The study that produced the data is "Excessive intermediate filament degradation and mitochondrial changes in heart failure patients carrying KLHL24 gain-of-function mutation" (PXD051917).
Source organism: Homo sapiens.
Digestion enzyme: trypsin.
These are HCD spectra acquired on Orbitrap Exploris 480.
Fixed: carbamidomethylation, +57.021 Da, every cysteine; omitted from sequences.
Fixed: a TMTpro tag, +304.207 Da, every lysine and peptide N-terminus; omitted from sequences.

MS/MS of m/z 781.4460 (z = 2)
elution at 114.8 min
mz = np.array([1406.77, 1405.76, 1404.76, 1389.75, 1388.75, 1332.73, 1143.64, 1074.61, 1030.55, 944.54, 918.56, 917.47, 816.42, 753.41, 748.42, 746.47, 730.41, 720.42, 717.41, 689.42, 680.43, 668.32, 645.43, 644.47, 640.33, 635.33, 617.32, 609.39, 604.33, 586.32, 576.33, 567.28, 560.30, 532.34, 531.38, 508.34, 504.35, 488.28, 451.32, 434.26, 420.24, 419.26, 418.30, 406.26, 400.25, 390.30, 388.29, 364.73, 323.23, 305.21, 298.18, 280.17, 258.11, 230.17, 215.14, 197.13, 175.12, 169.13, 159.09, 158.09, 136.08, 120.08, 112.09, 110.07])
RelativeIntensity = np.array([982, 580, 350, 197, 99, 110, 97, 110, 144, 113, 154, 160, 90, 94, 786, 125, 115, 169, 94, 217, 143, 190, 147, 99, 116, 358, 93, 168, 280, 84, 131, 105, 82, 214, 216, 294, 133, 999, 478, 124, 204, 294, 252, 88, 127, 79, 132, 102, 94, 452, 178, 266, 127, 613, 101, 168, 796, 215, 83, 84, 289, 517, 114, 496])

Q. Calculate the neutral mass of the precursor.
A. The m/z less the proton mass (1.00728), all multiplied by 2, is 1560.877 Da.

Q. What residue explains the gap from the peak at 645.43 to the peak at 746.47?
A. The distance between the peaks is 101.04, which fits the residue mass of threonine (T), 101.05.

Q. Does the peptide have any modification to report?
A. No.

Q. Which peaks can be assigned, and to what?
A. 175.12 is y1 +R, 488.28 is y4 +AIE, 816.42 is y8, 917.47 is y9 +T, 1030.55 is y10 +L, 1143.64 is y11 +L, 419.26 is b1 +N, 532.34 is b2 +L, 645.43 is b3 +L, 746.47 is b4 +T, 1074.61 is b8, 158.09 is y1-NH3, 504.35 is a2, 258.11 is internal AAD, 112.09 is Imm-R-NH3, 305.21 is tag ion

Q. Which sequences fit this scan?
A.
#1 NLLTAAADAIER | very strong

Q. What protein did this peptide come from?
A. ATP-binding cassette sub-family D member 1 (ABCD1, P33897), residues 390 to 401.